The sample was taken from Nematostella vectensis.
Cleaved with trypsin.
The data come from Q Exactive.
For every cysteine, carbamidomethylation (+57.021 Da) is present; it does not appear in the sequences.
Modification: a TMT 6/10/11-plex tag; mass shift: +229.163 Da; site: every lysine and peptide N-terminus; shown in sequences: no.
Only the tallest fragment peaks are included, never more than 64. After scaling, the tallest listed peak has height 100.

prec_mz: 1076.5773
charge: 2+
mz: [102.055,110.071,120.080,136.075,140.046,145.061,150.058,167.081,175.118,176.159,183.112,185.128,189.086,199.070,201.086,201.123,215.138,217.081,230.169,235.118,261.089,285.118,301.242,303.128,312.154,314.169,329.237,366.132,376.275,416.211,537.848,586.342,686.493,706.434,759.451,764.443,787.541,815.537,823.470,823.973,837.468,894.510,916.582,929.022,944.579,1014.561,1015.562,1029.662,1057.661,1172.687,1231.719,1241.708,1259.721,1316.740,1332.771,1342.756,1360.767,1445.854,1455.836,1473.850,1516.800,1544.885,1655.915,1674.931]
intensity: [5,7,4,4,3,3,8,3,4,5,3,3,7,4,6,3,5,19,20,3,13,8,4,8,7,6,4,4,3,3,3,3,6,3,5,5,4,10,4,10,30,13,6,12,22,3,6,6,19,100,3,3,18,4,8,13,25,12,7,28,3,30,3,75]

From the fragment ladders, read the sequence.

Neutral mass 2151.140 Da (precursor m/z 1076.5773, 2+).

Beginning at a proton (1.007), read the b ions from the N-terminus:
b1 329.237: +328.230 = V with the terminal +229.16
b2 686.493: +357.256 = K(+229.16)
b3 815.537: +129.044 = E
b4 944.579: +129.042 = E
b5 1057.661: +113.082 = L/I
b6 1172.687: +115.026 = D
b7 1259.721: +87.034 = S
b8 1360.767: +101.046 = T
b9 1473.850: +113.083 = L/I
b10 1544.885: +71.035 = A
Taking water and the last b ion from MH+ leaves 589.25 = a gap (residues unknown)

So far the sequence reads VKEELDSTLA[589.25 Da], with masses in place of the unread parts. Any L could be I.

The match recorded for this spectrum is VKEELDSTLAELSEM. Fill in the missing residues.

589.25 Da is ELSEM, whose residues add up to 589.242.
Whole peptide: calculated 2151.139 Da, measured 2151.140.

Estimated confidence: very strong, 99%
Annotated peaks:
E immonium 102.055
y(1) 150.058
internal-LS-H2O 183.112
internal-LA 185.128
internal-ST 189.086
internal-SE-H2O 199.070
internal-AE 201.086
internal-LS 201.123
internal-TL 215.138
internal-SE 217.081
whole tag 230.169
y(2)-H2O 261.089
a(1) 301.242
internal-LAE 314.169
b(1) 329.237
y(3) 366.132
b(2) 686.493
a(3) 787.541
b(3) 815.537
b(11)++ 837.468
a(4) 916.582
b(4) 944.579
a(5) 1029.662
b(5) 1057.661
b(6) 1172.687
a(7) 1231.719
b(7)-H2O 1241.708
b(7) 1259.721
a(8) 1332.771
b(8)-H2O 1342.756
b(8) 1360.767
a(9) 1445.854
b(9)-H2O 1455.836
b(9) 1473.850
b(10) 1544.885
b(11)-H2O 1655.915